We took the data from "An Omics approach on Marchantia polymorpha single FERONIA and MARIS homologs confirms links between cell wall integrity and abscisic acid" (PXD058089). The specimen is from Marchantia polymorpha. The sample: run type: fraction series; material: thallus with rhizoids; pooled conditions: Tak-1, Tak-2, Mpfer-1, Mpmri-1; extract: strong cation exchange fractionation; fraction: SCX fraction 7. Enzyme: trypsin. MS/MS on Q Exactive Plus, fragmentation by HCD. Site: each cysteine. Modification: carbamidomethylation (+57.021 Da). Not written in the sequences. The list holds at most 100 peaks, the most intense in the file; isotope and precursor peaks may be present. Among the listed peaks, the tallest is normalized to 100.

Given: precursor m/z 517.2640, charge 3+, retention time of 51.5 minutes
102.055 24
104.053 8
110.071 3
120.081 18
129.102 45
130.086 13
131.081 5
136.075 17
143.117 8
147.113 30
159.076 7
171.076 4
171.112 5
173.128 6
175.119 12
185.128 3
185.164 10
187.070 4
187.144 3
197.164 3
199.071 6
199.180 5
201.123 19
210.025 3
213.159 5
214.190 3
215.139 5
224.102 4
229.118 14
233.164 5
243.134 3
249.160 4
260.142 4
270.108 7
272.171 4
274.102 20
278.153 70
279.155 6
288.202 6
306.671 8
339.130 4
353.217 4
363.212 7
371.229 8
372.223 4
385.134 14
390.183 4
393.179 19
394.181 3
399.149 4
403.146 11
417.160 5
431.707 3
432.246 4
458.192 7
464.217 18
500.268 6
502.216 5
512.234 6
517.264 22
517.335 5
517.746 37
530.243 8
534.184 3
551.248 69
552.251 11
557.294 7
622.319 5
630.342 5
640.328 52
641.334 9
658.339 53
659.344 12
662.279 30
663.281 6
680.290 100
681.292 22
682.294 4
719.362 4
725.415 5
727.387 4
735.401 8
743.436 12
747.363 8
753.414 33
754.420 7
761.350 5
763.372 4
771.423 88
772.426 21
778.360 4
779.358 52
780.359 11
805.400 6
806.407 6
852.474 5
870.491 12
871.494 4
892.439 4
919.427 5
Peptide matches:
  KLEEGTLVESADMK (99%)
Formula: C65H112N16O25S | Monoisotopic mass: 1548.7705 Da | Error: -0.2 ppm | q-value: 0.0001 | Source protein: isopentenyl-diphosphate Delta-isomerase (AXG93_745s1210, A0A176VQY4) | Taxon: Marchantia polymorpha | Precursor neutral mass: 1548.770 Da
Labelled peaks:
* 147.113 = y1 +K
* 278.153 = y2 +M
* 393.179 = y3 +D
* 464.217 = y4 +A
* 551.248 = y5 +S
* 680.290 = y6 +E
* 779.358 = y7 +V
* 390.183 = y7²⁺
* 892.439 = y8 +L
* 371.229 = b3 +KLE
* 500.268 = b4 +E
* 557.294 = b5 +G
* 658.339 = b6 +T
* 771.423 = b7 +L
* 870.491 = b8 +V
* 129.102 = y1-H2O
* 130.086 = y1-NH3
* 260.142 = y2-H2O
* 662.279 = y6-H2O
* 761.350 = y7-H2O
* 353.217 = b3-H2O
* 640.328 = b6-H2O
* 753.414 = b7-H2O
* 852.474 = b8-H2O
* 214.190 = a2
* 630.342 = a6
* 517.264 = precursor³⁺
* 131.081 = internal GT-CO
* 159.076 = internal GT
* 185.164 = internal LV-CO
* 187.070 = internal EG
* 187.144 = internal TL-CO
* 201.123 = internal VE-CO
* 213.159 = internal LV
* 215.139 = internal TL
* 229.118 = internal VE
* 243.134 = internal LE
* 274.102 = internal SAD
* 403.146 = internal ESAD
* 417.160 = internal EEGT
* 102.055 = E immonium
* 104.053 = M immonium
* 279.155 = y2 M+1
* 394.181 = y3 M+1
* 552.251 = y5 M+1
* 641.334 = b6-H2O M+1
* 659.344 = b6 M+1
* 663.281 = y6-H2O M+1
* 681.292 = y6 M+1
* 682.294 = y6 M+2
* 754.420 = b7-H2O M+1
* 772.426 = b7 M+1
* 780.359 = y7 M+1
* 871.494 = b8 M+1